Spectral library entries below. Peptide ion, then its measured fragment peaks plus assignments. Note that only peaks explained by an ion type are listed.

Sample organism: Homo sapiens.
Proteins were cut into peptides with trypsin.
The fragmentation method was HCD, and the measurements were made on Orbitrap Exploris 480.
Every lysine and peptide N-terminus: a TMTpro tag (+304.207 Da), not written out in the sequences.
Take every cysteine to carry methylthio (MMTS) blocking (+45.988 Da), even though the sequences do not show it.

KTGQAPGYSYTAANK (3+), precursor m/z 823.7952
136.076 Th, 419 Y immonium
155.082 Th, 249 int(PG)
173.092 Th, 110 int(TA)
305.215 Th, 767 intact tag
318.145 Th, 264 int(PGY)
369.263 Th, 189 b1++
405.177 Th, 216 int(PGYS)
448.298 Th, 163 b3++
451.319 Th, 799 y1
512.325 Th, 999 b4++
547.844 Th, 876 b5++
565.363 Th, 865 y2
624.879 Th, 283 b7++
636.400 Th, 812 y3
706.411 Th, 259 b8++
707.437 Th, 725 y4
709.521 Th, 99 a1
737.515 Th, 283 b1
740.924 Th, 158 b9-H2O++
741.427 Th, 189 b9-H2O++ isotope
749.932 Th, 232 b9++
808.484 Th, 488 y5
895.584 Th, 94 b3
971.551 Th, 116 y6
995.648 Th, 174 a4
1023.642 Th, 550 b4
1058.583 Th, 279 y7
1066.692 Th, 161 a5
1094.684 Th, 453 b5
1248.756 Th, 97 b7
1375.717 Th, 339 y10
Reliability: 99%

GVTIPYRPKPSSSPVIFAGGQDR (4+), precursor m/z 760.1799
112.087 Th, 149 R-NH3 immonium
120.081 Th, 636 F immonium
136.076 Th, 142 Y immonium
158.093 Th, 151 y1-NH3
175.119 Th, 999 y1
305.215 Th, 728 intact tag
362.236 Th, 224 b1
461.304 Th, 227 b2
532.247 Th, 382 y5
562.352 Th, 276 b3
603.284 Th, 676 y6
675.437 Th, 284 b4
725.764 Th, 228 b15+++
750.353 Th, 716 y7
863.436 Th, 412 y8
1059.559 Th, 179 y10
1182.140 Th, 159 y19++
1417.712 Th, 141 y14
Reliability: 99%

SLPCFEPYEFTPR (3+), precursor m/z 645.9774
120.081 Th, 999 F immonium
136.076 Th, 178 Y immonium
175.119 Th, 97 y1
255.146 Th, 64 y2-NH3
305.215 Th, 186 intact tag
390.167 Th, 75 int(EPY)
392.247 Th, 103 b1
487.319 Th, 80 b2-H2O
505.332 Th, 292 b2
520.288 Th, 82 y4
649.331 Th, 74 y5
751.380 Th, 139 b4
812.398 Th, 115 y6
909.449 Th, 160 y7
Reliability: 99%

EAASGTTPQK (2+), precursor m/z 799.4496
305.214 Th, 553 intact tag
406.263 Th, 78 a1
434.256 Th, 500 b1
451.320 Th, 672 y1
477.299 Th, 63 a2
505.295 Th, 285 b2
576.331 Th, 256 b3
663.363 Th, 194 b4
676.431 Th, 999 y3
720.387 Th, 67 b5
777.478 Th, 167 y4
803.419 Th, 116 b6-H2O
821.435 Th, 251 b6
894.485 Th, 70 a7
904.466 Th, 105 b7-H2O
922.477 Th, 230 b7
1022.581 Th, 109 y7
1164.648 Th, 50 y9
Reliability: 99%